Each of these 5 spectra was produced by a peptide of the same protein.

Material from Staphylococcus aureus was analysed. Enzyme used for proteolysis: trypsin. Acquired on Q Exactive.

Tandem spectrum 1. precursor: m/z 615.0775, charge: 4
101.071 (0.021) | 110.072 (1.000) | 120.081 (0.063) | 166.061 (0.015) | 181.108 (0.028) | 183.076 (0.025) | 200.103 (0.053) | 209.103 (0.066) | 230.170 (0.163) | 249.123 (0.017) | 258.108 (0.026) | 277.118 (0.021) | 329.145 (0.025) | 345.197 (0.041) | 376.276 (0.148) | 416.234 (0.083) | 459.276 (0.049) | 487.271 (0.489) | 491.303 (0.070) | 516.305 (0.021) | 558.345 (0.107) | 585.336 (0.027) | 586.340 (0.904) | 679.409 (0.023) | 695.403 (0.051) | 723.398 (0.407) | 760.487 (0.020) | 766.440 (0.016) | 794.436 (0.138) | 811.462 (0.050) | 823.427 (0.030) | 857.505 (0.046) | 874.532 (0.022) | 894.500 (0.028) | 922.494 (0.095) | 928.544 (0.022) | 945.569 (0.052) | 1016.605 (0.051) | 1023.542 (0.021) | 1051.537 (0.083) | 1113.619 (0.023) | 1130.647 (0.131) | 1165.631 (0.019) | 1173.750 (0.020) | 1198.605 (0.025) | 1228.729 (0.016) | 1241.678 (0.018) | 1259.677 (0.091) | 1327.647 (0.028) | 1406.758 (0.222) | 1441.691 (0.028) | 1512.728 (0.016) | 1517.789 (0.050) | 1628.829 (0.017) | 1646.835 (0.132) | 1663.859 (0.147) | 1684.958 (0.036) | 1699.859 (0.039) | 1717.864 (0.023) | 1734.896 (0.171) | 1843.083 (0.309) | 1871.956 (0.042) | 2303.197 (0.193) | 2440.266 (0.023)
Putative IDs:
#1 (+229.16)-DAAVHAQEFENAANLRDK(+229.16)	very high, 99%
Identified fragments:
  101.071 Imm-Q
  110.072 Imm-H
  120.081 Imm-F
  181.108 internal HA-CO
  200.103 internal AQ
  209.103 internal HA
  230.170 cleaved tag
  249.123 internal EF-CO
  258.108 internal QE
  277.118 internal EF
  329.145 internal AQE
  345.197 b1
  376.276 y1
  416.234 b2
  459.276 a3
  487.271 b3
  491.303 y2
  558.345 a4
  586.340 b4
  695.403 a5
  723.398 b5
  760.487 y4
  766.440 a6
  794.436 b6
  823.427 y12-H2O(2+)
  857.505 y5-NH3
  874.532 y5
  894.500 a7
  922.494 b7
  928.544 y6-NH3
  945.569 y6
  1016.605 y7
  1023.542 a8
  1051.537 b8
  1113.619 y8-NH3
  1130.647 y8
  1198.605 b9
  1241.678 y9-H2O
  1327.647 b10
  1406.758 y10
  1441.691 b11
  1512.728 b12
  1517.789 y11-H2O
  1646.835 y12-NH3
  1663.859 y12
  1717.864 y13-NH3
  1734.896 y13
  1871.956 y14

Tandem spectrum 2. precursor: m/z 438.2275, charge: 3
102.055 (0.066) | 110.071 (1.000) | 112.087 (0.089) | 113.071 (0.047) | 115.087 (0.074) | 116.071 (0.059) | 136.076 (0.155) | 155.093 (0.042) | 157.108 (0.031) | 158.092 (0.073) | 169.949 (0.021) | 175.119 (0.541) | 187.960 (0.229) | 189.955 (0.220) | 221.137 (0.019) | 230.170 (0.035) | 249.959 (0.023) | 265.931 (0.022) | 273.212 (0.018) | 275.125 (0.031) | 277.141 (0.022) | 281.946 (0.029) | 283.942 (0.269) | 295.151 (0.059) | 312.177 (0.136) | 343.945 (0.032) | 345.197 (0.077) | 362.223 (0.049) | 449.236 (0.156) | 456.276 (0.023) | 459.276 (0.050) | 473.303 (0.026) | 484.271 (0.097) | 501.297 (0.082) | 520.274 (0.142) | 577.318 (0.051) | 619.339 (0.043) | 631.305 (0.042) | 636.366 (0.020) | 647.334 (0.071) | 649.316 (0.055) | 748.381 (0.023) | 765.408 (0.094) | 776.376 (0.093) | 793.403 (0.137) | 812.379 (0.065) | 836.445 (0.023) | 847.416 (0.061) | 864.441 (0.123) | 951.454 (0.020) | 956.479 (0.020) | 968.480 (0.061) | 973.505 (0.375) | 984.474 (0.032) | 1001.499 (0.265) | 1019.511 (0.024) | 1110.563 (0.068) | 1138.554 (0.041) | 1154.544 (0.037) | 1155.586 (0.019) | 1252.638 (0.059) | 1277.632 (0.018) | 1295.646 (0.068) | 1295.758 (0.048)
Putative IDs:
#1 (+229.16)-DRYEAHHR	very high, 99%
Identified fragments:
  102.055 Imm-E
  110.071 Imm-H
  112.087 Imm-R-NH3
  136.076 Imm-Y
  157.108 y1-H2O
  158.092 y1-NH3
  175.119 y1
  230.170 cleaved tag
  275.125 internal HH
  295.151 y2-NH3
  312.177 y2
  345.197 b1
  449.236 y3
  473.303 a2
  484.271 b2-NH3
  501.297 b2
  520.274 y4
  631.305 y5-H2O
  636.366 a3
  647.334 b3-NH3
  649.316 y5
  765.408 a4
  776.376 b4-NH3
  793.403 b4
  812.379 y6
  836.445 a5
  847.416 b5-NH3
  864.441 b5
  951.454 y7-NH3
  968.480 y7
  973.505 a6
  984.474 b6-NH3
  1001.499 b6
  1110.563 a7
  1138.554 b7

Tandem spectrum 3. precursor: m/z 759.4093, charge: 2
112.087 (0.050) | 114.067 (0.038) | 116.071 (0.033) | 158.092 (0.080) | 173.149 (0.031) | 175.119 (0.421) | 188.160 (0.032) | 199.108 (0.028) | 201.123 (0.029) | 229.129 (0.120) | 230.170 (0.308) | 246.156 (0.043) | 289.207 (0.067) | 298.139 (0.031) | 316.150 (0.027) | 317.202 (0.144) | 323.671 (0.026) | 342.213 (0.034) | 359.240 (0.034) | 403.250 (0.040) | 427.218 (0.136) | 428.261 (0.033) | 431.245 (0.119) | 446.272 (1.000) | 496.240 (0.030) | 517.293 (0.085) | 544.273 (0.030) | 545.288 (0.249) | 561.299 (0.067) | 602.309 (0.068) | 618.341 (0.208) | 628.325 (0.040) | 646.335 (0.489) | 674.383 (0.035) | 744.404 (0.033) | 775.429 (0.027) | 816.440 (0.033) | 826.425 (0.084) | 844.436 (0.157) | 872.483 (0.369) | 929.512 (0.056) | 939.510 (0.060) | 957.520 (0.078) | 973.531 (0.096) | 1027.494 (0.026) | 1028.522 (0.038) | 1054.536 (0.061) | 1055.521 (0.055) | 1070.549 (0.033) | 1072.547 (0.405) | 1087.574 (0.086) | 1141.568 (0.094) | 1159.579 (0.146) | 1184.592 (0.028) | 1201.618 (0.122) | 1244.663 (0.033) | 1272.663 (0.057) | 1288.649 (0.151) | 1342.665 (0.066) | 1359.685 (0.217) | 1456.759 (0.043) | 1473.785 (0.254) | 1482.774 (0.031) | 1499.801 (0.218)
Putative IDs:
#1 (+229.16)-SNNTPTLDSLAR	very high, 99%
Identified fragments:
  112.087 Imm-R-NH3
  158.092 y1-NH3
  175.119 y1
  199.108 internal TP
  201.123 internal SL
  229.129 y2-NH3
  230.170 cleaved tag
  246.156 y2
  289.207 a1
  298.139 internal LDS-H2O
  316.150 internal LDS
  317.202 b1
  342.213 y3-NH3
  359.240 y3
  403.250 a2
  427.218 internal PTLD
  428.261 y4-H2O
  431.245 b2
  446.272 y4
  517.293 a3
  544.273 y5-NH3
  545.288 b3
  561.299 y5
  618.341 a4
  628.325 b4-H2O
  646.335 b4
  674.383 y6
  775.429 y7
  816.440 a6
  826.425 b6-H2O
  844.436 b6
  872.483 y8
  939.510 b7-H2O
  957.520 b7
  973.531 y9
  1054.536 b8-H2O
  1055.521 b8-NH3
  1070.549 y10-NH3
  1072.547 b8
  1087.574 y10
  1141.568 b9-H2O
  1159.579 b9
  1184.592 y11-NH3
  1201.618 y11
  1244.663 a10
  1272.663 b10

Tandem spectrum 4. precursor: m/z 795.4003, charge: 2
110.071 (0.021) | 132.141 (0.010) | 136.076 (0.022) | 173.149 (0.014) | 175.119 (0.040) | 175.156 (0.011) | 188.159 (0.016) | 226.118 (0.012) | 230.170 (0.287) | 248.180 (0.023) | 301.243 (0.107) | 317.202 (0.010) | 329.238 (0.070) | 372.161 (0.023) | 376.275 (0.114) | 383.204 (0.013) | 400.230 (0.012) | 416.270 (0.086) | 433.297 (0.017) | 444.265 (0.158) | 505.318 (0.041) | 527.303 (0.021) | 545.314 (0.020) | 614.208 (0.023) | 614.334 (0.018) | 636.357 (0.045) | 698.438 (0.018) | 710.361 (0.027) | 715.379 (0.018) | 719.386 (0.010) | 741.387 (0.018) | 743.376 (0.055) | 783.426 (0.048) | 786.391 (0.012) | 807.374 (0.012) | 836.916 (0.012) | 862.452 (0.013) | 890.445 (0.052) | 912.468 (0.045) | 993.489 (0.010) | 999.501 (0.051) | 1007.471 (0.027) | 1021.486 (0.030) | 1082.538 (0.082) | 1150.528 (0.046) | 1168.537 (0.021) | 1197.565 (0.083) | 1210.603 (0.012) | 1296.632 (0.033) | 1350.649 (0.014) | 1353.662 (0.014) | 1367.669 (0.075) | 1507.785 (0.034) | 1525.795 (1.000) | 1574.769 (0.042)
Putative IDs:
#1 (+229.16)-VDM(+15.99)SEFMEK(+229.16)	very high, 99%
Identified fragments:
  230.170 cleaved tag
  301.243 a1
  329.238 b1
  376.275 y1
  416.270 a2
  444.265 b2
  505.318 y2
  527.303 b3-CH4SO
  614.334 b4-CH4SO
  636.357 y3
  743.376 b5-CH4SO
  783.426 y4
  786.391 parent-H2O(2+)
  807.374 b5
  890.445 b6-CH4SO
  912.468 y5
  999.501 y6
  1021.486 b7-CH4SO
  1082.538 y7-CH4SO
  1150.528 b8-CH4SO
  1197.565 y8-CH4SO

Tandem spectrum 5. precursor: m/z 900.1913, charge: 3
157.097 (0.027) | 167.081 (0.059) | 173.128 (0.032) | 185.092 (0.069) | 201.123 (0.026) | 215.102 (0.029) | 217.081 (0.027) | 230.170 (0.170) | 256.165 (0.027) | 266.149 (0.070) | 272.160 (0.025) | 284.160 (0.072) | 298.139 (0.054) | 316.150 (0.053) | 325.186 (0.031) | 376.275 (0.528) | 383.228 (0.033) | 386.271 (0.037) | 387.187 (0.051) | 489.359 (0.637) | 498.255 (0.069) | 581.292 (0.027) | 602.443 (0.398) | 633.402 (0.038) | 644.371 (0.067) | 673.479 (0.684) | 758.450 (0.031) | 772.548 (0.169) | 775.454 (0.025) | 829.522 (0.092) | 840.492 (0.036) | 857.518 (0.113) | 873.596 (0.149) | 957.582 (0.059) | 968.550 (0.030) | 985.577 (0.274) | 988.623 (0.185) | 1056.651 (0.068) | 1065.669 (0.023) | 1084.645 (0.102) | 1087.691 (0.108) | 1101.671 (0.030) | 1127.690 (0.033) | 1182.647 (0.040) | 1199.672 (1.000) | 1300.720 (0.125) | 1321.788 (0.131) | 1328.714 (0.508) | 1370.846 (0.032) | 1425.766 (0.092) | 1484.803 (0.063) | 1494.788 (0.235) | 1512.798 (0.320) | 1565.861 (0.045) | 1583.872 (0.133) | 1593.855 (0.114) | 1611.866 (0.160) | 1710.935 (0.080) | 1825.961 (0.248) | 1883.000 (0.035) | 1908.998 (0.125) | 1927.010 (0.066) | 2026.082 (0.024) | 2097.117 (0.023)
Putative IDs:
#1 (+229.16)-RFQPVQVDEPSVVDTVAILK(+229.16)	very high, 99%
Identified fragments:
  157.097 internal PS-CO
  167.081 internal PS-H2O
  173.128 internal TV-CO
  185.092 internal PS
  201.123 internal TV
  215.102 internal VD
  217.081 internal DT
  230.170 cleaved tag
  266.149 internal PSV-H2O
  272.160 internal TVA
  284.160 internal PSV
  298.139 internal VDT-H2O
  316.150 internal VDT
  325.186 internal QPV
  376.275 y1
  383.228 internal PSVV
  386.271 b1
  387.187 internal DTVA
  489.359 y2
  498.255 internal PSVVD
  602.443 y3
  633.402 a3
  644.371 b3-NH3
  673.479 y4
  758.450 b4
  772.548 y5
  829.522 a5
  840.492 b5-NH3
  857.518 b5
  873.596 y6
  957.582 a6
  968.550 b6-NH3
  985.577 b6
  988.623 y7
  1056.651 a7
  1084.645 b7
  1087.691 y8
  1182.647 b8-NH3
  1199.672 b8
  1300.720 a9
  1328.714 b9
  1370.846 y11
  1425.766 b10
  1484.803 a11
  1494.788 b11-H2O
  1512.798 b11
  1583.872 a12
  1593.855 b12-H2O
  1611.866 b12
  1710.935 b13
  1825.961 b14
  1908.998 b15-H2O
  1927.010 b15
  2026.082 b16
  2097.117 b17

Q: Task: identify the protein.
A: ATP-dependent Clp protease ATP-binding subunit ClpC (clpC, Q99W78).

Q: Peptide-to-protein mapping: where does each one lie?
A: SNNTPTLDSLAR (157-168), RFQPVQVDEPSVVDTVAILK (333-352), DRYEAHHR (356-363), DAAVHAQEFENAANLRDK (428-445), VDMSEFMEK (572-580).

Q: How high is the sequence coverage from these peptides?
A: Residue count: 67 covered of 818 total (8%).